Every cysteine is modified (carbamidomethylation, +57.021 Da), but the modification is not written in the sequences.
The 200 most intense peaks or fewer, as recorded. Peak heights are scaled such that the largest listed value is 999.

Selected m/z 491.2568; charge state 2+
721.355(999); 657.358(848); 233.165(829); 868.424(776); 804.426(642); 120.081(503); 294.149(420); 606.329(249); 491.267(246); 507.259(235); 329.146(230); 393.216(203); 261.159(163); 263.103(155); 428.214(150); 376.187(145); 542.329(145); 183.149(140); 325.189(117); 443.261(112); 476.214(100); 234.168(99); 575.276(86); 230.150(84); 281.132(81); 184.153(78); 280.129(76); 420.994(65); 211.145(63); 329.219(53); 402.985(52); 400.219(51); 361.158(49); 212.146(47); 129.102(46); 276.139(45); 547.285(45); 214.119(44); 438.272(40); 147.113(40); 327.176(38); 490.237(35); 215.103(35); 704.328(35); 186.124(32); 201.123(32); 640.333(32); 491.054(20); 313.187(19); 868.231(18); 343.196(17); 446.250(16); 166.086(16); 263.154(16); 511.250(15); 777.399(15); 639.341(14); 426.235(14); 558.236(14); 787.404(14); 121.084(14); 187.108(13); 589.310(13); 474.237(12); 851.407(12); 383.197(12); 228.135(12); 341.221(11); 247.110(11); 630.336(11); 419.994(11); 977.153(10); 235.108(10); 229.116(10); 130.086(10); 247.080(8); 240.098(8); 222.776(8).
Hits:
- IFDVNVM[+15.9949]K	99%
Molecular formula: C44H72N10O13S; Monoisotopic mass: 980.5001 Da; Cleavages seen: 7 of 7; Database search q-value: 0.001; Taxon: Trichoplusia ni; Order not shown by the fragments: none
Assigned peaks:
120.08 immonium F
121.08 immonium F isotope
129.10 y1-H2O
130.09 y1-NH3
147.11 y1
186.12 int(VN-CO)
187.11 int(DV-CO)
214.12 int(VN)
215.10 int(DV)
230.15 y2-CH4SO
233.17 a2
234.17 a2 isotope
235.11 int(FD-CO)
247.11 int(VM[+15.9949])
261.16 b2
263.10 int(FD)
276.14 y2-H2O
294.15 y2
313.19 int(VNV)
329.15 int(DVN)
329.22 y3-CH4SO
376.19 b3
393.22 y3
428.21 int(DVNV)
443.26 y4-CH4SO
476.21 int(FDVN)
507.26 y4
542.33 y5-CH4SO
606.33 y5
657.36 y6-CH4SO
704.33 y6-NH3
721.36 y6
804.43 y7-CH4SO
868.42 y7

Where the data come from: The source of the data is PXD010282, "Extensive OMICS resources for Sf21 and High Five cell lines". The study covers Spodoptera frugiperda and Trichoplusia ni. Conditions of this sample: strain: High Five; material: cells; extract: tryptic peptides, high pH reversed-phase prefractionated; method: MaxQuant Andromeda peak list, HCD FTMS. The protease used was trypsin. Fragment m/z values are singly charged equivalents where a charge could be assigned, and as recorded otherwise.